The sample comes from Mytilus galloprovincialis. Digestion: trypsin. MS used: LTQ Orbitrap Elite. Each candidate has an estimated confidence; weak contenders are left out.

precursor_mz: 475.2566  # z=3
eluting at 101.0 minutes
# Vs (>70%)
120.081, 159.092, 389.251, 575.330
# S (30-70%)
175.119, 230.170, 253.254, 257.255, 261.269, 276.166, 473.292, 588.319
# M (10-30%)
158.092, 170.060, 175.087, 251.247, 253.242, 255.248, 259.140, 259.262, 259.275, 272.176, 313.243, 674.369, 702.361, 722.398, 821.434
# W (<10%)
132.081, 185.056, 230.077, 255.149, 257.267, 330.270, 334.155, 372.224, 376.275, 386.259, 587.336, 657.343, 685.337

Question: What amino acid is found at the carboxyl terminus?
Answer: R, that is, arginine.

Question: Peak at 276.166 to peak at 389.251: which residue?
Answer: Subtraction gives 113.085, which matches the residue mass of leucine or isoleucine (L/I) (113.084).

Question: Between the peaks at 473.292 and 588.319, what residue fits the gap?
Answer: A gap of 115.027 fits aspartate (D), residue mass 115.027.

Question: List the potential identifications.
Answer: DK[TMT6plex]DNFWITR
Assignment confidence: 99%

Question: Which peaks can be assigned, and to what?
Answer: 175.119: y1, 276.166: y2, 389.251: y3, 575.330: y4, 722.398: y5, 473.292: b2, 588.319: b3, 702.361: b4, 158.092: y1-NH3, 259.140: y2-NH3, 372.224: y3-NH3, 685.337: b4-NH3, 674.369: a4, 230.077: DN internal, 334.155: FW internal, 587.336: K[TMT6plex]DN internal, 120.081: immonium F, 159.092: immonium W, 230.170: whole tag

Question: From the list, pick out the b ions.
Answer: b2, b3 and b4.

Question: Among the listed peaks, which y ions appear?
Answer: y1, y2, y3, y4 and y5.

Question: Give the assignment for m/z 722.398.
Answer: The ion y5 gives the peak at m/z 722.398; it corresponds to the last 5 residues (FWITR), charge 1+.